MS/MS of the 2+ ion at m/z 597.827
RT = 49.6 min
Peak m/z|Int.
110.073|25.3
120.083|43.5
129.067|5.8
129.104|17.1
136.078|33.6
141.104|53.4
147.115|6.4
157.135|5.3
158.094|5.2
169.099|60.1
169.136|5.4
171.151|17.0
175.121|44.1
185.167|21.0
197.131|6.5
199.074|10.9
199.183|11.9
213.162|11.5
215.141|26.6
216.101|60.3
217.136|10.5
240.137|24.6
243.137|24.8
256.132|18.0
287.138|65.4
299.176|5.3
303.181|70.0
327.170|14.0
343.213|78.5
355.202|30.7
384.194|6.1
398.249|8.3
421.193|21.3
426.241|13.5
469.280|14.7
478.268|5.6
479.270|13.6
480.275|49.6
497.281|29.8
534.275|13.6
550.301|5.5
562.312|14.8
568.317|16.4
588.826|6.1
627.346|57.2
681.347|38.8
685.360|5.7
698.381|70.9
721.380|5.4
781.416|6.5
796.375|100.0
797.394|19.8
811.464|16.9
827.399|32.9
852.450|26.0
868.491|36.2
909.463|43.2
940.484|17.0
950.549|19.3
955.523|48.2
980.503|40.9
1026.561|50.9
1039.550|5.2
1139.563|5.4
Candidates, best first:
1. APASGLAFHPAR: 99%
Chemical formula: C54H83N17O14
Intensity explained: 57%
Residues whose order the peaks leave open: P10-A11
Fragment ions: {"110.073": "imm H", "120.083": "imm F", "141.104": "a2", "158.094": "y1-NH3", "169.099": "b2", "175.121": "y1", "216.101": "internal ASG", "240.137": "b3", "256.132": "internal PAS", "299.176": "a4", "327.170": "b4", "343.213": "y3", "384.194": "b5", "426.241": "y8-NH3²⁺", "469.280": "a6", "478.268": "y9²⁺", "479.270": "b6-H2O", "480.275": "y4", "497.281": "b6", "550.301": "b7-H2O", "562.312": "y11²⁺", "568.317": "b7", "588.826": "parent-H2O²⁺", "627.346": "y5", "681.347": "y6-NH3", "698.381": "y6", "811.464": "y7", "852.450": "b9", "868.491": "y8", "955.523": "y9", "1026.561": "y10"}

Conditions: Species: Homo sapiens. The experiment used HCD for fragmentation.